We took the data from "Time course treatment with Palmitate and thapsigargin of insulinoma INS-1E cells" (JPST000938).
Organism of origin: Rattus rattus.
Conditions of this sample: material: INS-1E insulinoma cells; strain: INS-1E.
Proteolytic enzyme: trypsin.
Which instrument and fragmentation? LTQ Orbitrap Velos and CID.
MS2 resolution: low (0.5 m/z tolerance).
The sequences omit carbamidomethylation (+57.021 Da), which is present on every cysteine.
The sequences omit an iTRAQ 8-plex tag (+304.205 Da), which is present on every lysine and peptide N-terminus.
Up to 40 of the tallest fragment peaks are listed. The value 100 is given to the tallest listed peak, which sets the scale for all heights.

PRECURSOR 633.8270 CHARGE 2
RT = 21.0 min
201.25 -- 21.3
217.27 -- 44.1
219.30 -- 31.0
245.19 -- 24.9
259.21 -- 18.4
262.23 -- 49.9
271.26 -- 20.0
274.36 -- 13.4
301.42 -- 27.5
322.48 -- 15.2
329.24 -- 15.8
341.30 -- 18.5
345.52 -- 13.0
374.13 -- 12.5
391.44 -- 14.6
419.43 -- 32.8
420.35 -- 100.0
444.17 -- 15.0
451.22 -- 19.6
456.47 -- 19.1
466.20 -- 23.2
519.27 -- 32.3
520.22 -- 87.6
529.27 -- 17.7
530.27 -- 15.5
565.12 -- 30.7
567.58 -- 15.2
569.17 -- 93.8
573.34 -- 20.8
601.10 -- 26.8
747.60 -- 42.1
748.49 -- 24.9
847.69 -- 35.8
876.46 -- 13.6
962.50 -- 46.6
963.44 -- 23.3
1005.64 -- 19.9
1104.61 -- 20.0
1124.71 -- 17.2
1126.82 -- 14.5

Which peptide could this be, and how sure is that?
DVLDEESR
ID confidence: confident
Next best: none

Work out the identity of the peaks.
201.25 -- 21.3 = ?
217.27 -- 44.1 = ?
219.30 -- 31.0 = ?
245.19 -- 24.9 = y2-NH3
259.21 -- 18.4 = ?
262.23 -- 49.9 = y2
271.26 -- 20.0 = ?
274.36 -- 13.4 = ?
301.42 -- 27.5 = ?
322.48 -- 15.2 = ?
329.24 -- 15.8 = ?
341.30 -- 18.5 = ?
345.52 -- 13.0 = ?
374.13 -- 12.5 = ?
391.44 -- 14.6 = y3
419.43 -- 32.8 = ?
420.35 -- 100.0 = b1
444.17 -- 15.0 = ?
451.22 -- 19.6 = ?
456.47 -- 19.1 = ?
466.20 -- 23.2 = ?
519.27 -- 32.3 = b2
520.22 -- 87.6 = y4
529.27 -- 17.7 = ?
530.27 -- 15.5 = ?
565.12 -- 30.7 = ?
567.58 -- 15.2 = ?
569.17 -- 93.8 = ?
573.34 -- 20.8 = ?
601.10 -- 26.8 = ?
747.60 -- 42.1 = b4
748.49 -- 24.9 = ?
847.69 -- 35.8 = y7
876.46 -- 13.6 = b5
962.50 -- 46.6 = ?
963.44 -- 23.3 = ?
1005.64 -- 19.9 = b6
1104.61 -- 20.0 = ?
1124.71 -- 17.2 = ?
1126.82 -- 14.5 = ?